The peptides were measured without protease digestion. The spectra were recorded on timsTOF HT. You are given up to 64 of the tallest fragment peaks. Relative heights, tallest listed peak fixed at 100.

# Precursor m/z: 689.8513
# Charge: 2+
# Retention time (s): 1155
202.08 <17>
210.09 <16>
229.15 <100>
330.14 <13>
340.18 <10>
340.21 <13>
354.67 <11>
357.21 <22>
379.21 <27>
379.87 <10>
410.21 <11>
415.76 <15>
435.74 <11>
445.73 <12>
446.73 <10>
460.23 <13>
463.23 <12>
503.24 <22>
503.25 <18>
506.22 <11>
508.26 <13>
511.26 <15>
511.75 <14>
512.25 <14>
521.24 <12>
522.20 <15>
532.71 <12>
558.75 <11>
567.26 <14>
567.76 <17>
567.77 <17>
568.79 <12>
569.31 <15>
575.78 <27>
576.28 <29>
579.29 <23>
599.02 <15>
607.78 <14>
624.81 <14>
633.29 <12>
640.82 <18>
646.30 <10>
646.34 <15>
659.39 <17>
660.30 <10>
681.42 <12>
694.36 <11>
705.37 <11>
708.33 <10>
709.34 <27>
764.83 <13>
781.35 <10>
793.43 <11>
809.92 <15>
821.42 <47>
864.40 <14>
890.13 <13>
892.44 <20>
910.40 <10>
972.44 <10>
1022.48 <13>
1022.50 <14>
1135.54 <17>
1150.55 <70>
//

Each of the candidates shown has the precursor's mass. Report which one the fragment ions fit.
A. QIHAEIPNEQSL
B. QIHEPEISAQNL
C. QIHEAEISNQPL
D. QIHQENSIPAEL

The answer is C, QIHEAEISNQPL.

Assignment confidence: confident, 98%
Annotated peaks:
- y2, 229.15
- internal-SNQ, 330.14
- y3-NH3, 340.18
- b6²⁺, 354.67
- y3, 357.21
- b3, 379.21
- b9-NH3²⁺, 503.24
- b9²⁺, 511.75
- b9²⁺+i, 512.25
- b10-NH3²⁺, 567.26
- b10-NH3²⁺+i, 567.77
- b10²⁺, 575.78
- b10²⁺+i, 576.28
- b5, 579.29
- b6, 708.33
- a7, 793.43
- b7, 821.42
- b9, 1022.48
- b10, 1150.55